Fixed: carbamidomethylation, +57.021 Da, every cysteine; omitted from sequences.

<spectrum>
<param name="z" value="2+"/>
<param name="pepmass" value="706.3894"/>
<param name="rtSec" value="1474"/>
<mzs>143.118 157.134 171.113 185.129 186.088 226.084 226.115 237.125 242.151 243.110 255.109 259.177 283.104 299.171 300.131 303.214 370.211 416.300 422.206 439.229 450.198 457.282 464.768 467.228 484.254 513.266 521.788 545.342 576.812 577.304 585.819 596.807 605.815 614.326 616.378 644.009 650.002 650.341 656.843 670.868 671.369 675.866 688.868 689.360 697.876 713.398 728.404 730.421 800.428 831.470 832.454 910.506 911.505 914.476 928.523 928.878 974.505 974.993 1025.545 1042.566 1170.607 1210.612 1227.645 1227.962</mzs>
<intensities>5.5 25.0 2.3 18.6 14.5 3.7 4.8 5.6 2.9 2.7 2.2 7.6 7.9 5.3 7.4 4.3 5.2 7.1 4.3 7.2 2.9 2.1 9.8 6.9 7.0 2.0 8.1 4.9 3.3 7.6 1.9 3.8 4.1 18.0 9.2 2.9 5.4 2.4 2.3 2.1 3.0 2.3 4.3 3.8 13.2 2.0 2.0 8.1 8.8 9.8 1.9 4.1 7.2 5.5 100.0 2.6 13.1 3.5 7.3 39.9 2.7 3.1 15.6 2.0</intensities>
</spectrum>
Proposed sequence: ALGQNPTNAEIRK, 99%
Modifications: none
Calculated monoisotopic mass: 1410.7579 Da
Error: +4.5 ppm
Explained intensity: 77%
Bonds covered: 11 of 12
Peaks accounted for:
303.214: y2+
416.300: y3+
545.342: y4+
616.378: y5+
730.421: y6+
831.470: y7+
928.523: y8+
464.768: y8++
1042.566: y9+
521.788: y9++
585.819: y10++
1227.645: y11+
614.326: y11++
670.868: y12++
185.129: b2+
242.151: b3+
370.211: b4+
484.254: b5+
713.398: y6-NH3+
910.506: y8-H2O+
911.505: y8-NH3+
1025.545: y9-NH3+
513.266: y9-NH3++
576.812: y10-H2O++
577.304: y10-NH3++
1210.612: y11-NH3+
605.815: y11-NH3++
467.228: b5-NH3+
157.134: a2+
697.876: precursor-NH3++
143.118: internal LG-CO
171.113: internal LG
186.088: internal GQ
243.110: internal QN
299.171: internal LGQ
300.131: internal GQN
671.369: y12++ isotope

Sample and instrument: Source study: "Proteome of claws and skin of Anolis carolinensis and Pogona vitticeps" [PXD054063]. Organisms in this study: Anolis carolinensis and Pogona vitticeps. Tissue lysed in urea/thiourea/CHAPSO/DTT at 70 °C, homogenized, reduced, alkylated, SP3 bead cleanup, trypsin/LysC digestion, SPE; nano-LC Ultimate 3000 with Orbitrap Exploris 480 and FAIMS. Sample details: material: back skin. Digested with trypsin. Spectra from Orbitrap Exploris 480, fragmentation method HCD.